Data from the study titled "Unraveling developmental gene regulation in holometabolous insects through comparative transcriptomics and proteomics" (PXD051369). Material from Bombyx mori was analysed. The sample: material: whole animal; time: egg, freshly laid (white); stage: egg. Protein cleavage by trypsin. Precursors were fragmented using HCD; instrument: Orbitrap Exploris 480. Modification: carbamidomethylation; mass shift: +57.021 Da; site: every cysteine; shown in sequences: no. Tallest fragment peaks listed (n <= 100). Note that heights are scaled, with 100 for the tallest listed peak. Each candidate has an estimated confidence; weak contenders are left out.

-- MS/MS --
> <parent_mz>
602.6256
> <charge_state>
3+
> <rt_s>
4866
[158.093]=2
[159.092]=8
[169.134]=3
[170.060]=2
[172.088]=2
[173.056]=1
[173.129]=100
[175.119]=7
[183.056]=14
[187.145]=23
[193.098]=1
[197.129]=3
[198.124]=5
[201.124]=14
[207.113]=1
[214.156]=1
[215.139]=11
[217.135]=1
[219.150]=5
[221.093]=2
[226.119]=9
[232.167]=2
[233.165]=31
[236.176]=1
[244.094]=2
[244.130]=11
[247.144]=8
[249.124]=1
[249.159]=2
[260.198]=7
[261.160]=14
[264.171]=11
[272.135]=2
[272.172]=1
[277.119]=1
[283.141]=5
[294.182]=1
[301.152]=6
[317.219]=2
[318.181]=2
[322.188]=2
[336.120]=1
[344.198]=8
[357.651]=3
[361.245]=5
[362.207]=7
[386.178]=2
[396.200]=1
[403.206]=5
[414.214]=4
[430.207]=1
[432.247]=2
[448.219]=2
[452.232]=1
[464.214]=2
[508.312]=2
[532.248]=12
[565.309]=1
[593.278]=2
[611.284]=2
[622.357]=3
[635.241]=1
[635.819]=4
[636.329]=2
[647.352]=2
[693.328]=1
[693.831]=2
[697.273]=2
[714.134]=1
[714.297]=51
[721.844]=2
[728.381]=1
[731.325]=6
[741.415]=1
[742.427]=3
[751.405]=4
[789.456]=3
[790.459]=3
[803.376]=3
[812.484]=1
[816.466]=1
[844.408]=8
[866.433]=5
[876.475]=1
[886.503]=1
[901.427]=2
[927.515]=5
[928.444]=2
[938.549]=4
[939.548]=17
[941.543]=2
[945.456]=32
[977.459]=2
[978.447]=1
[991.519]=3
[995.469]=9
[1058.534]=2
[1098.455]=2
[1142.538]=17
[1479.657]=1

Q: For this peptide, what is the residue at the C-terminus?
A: K = lysine.

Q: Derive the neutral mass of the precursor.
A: Mass (neutral) 1804.855 Da, computed as (m/z − 1.00728) × 3.

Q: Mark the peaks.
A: a2 173.13, b2 201.12, y2 260.20, int GN[Deamidated]K 301.15, int YGN[Deamidated] 336.12, int FTL-H2O 344.20, y3 361.25, int FTL 362.21, int GN[Deamidated]KF 448.22, int YGN[Deamidated]K 464.21, y4 508.31, y5 622.36, y10 2+ 635.82, y11 2+ 693.33, y11 2+ iso1 693.83, y12 2+ 721.84, y6 751.41, y13 2+ 803.38, y7 866.43, y8-H2O 977.46, y8-NH3 978.45, y8 995.47, y9 1142.54

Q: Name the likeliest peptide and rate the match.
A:
#1 SIYGN[Deamidated]KFEDENFTLK (confidence 0.98)

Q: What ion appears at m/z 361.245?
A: m/z 361.245 = y3; the last 3 residues (TLK), charge 1+.

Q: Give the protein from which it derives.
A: Peptidyl-prolyl cis-trans isomerase (692737, Q56C53), residues 77 to 91; number of other genes with the same peptide: 1.

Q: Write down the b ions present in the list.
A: b2.

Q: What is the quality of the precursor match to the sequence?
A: The theoretical value, m/z 602.6246, yields a relative error of +1.7 ppm.